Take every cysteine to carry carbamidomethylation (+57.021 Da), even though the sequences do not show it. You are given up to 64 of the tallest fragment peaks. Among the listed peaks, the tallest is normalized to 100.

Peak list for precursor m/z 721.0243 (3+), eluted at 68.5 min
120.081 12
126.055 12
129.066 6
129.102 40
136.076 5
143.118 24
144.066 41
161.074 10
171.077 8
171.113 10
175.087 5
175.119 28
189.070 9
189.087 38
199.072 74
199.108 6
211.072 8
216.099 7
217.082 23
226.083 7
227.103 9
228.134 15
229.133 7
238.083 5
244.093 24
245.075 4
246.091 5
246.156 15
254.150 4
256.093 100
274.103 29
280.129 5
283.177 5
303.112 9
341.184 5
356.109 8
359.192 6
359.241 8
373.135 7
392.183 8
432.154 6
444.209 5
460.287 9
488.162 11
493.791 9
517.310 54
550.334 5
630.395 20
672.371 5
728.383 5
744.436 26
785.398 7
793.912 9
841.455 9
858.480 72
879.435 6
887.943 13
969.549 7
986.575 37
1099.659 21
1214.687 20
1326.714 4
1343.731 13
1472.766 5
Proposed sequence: DTGLGMNEEDLKNNLGTIAR 99%
Elemental formula: C88H149N27O34S | Theoretical neutral mass: 2160.0481 Da | Precursor error: +1.4 ppm | Explained intensity: 81% | Bonds covered: 18 of 19 | Source protein: Chaperone protein HtpG (htpG, P61188) | Species: Treponema denticola | Neutral mass: 2160.051 Da | Residues whose order the peaks leave open: D1-T2
What each peak is: b3-H2O at 256.093, b2-H2O at 199.072, y8 at 858.480, y5 at 517.310, a2 at 189.087, y9 at 986.575, b3 at 274.103, y1 at 175.119, y7 at 744.436, internal-GL-CO at 143.118, internal-NE at 244.093, b2 at 217.082, y10 at 1099.659, y11 at 1214.687, y6 at 630.395, y2 at 246.156, internal-NL at 228.134, y12 at 1343.731, y16++ at 887.943, internal-NEED at 488.162, internal-GM-CO at 161.074, internal-GL at 171.113, y9++ at 493.791, internal-GM at 189.070, y4 at 460.287, y14++ at 793.912, y8-NH3 at 841.455, internal-GMN at 303.112, y3 at 359.241, internal-NE-H2O at 226.083, internal-NE-CO at 216.099, internal-NEE at 373.135, y9-NH3 at 969.549, y14-NH3++ at 785.398, y2-NH3 at 229.133, y16-NH3++ at 879.435, internal-GMNE at 432.154, internal-MN at 246.091, y13-NH3++ at 728.383, y13 at 1472.766, b5 at 444.209, y10++ at 550.334, y12++ at 672.371, y12-NH3 at 1326.714, internal-ED at 245.075

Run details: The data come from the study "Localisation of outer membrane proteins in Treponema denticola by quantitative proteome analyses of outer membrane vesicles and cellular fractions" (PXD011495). Sampled organism(s): Treponema denticola ATCC 35405. Conditions of this sample: strain: ATCC 35405. The digesting enzyme was trypsin. Acquisition details: instrument Q Exactive, fragmentation HCD.